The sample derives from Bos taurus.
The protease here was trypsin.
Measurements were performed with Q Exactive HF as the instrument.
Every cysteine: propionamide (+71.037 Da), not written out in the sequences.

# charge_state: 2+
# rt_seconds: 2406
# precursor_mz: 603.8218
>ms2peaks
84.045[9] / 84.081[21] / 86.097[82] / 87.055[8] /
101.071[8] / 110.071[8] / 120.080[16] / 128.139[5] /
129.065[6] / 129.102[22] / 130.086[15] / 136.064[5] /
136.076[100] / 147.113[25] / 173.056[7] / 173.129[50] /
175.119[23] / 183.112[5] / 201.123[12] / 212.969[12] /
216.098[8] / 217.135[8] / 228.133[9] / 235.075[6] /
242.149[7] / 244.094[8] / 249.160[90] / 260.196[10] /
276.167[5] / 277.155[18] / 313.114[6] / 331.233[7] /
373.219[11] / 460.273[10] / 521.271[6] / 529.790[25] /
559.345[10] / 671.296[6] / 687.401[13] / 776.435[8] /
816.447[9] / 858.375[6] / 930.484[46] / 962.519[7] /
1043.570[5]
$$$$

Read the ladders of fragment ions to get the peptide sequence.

Given a precursor m/z of 603.8218 and a charge of 2+, the neutral mass equals 1205.629 Da.

y series (read from the C-terminus; start 19.018, water plus a proton):
y1 147.113: +128.095 = K
y2 260.196: +113.083 = L/I
y3 331.233: +71.037 = A
y4 460.273: +129.040 = E
y5 559.345: +99.072 = V
y6 687.401: +128.056 = Q
y7 816.447: +129.046 = E
y8 930.484: +114.037 = N
y9 1043.570: +113.086 = L/I
Delta mass, final y ion to intact peptide (MH+): 163.07 = Y

YLNEQVEAIK, calculated mass 1205.629 Da, is the peptide that was matched. Note that the steps do not separate L from I.

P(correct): 99%
Annotated peaks: y1 = 147.113, y2 = 260.196, y3 = 331.233, y4 = 460.273, y5 = 559.345, y6 = 687.401, y7 = 816.447, y8 = 930.484, y9 = 1043.570, b2 = 277.155, y1-H2O = 129.102, y1-NH3 = 130.086, a2 = 249.160, internal-NE-CO = 216.098, internal-LN = 228.133, internal-NE = 244.094, Imm-E-H2O = 84.045, Imm-K-NH3 = 84.081, Imm-L/I = 86.097, Imm-N = 87.055, Imm-Q = 101.071, Imm-Y = 136.076